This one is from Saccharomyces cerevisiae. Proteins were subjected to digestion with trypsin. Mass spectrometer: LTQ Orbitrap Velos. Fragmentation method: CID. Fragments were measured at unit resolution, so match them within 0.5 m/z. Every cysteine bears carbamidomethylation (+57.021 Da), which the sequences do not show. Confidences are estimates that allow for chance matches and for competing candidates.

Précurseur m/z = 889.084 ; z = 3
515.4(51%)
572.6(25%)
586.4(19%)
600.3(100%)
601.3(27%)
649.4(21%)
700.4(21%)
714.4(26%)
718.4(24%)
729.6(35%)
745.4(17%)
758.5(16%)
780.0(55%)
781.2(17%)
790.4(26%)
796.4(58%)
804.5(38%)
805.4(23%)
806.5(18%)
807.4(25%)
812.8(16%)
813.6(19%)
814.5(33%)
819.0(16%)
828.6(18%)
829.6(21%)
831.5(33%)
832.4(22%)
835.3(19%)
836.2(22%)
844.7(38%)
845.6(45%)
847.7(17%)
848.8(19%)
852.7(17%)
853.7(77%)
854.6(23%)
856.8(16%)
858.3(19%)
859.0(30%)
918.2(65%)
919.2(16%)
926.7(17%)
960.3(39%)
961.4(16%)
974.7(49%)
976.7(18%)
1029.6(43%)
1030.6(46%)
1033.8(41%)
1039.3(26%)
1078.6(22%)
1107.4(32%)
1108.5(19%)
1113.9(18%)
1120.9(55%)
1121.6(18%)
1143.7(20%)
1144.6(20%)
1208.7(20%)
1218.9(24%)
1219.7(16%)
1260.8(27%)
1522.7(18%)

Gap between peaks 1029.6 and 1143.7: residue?
Spacing 114.1 -> asparagine (N), residue mass 114.0.

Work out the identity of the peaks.
600.3	y5+
853.7	y15++
918.2	y16++
1120.9	y19++
780.0	y14++
515.4	y9++
974.7	y17++
1029.6	y9+
1033.8	b18++
960.3	b17++
804.5	y7+
729.6	y13++
831.5	b7+
1107.4	b9+
601.3	y5+ iso1
1039.3	y18++
572.6	y10++
718.4	b6+
1218.9	y21++
805.4	y7+ iso1
832.4	b7+ iso1
700.4	b6-H2O+
1208.7	b10+
1143.7	y10+
1108.5	b9+ iso1
1522.7	b13+
819.0	b14++

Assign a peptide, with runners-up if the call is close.
DNPVYEIEFTNAENPQGFPQDLK, very high, 99%

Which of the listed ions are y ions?
y5, y7, y9, y10, y13, y14, y15, y16, y17, y18, y19 and y21.

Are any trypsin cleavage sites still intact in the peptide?
None present.

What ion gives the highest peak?
The ion at m/z 600.3 is y5+, corresponding to the last 5 residues (PQDLK), charge 1+.

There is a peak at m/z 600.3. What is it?
m/z 600.3 is labelled y5+, which refers to the last 5 residues (PQDLK), charge 1+.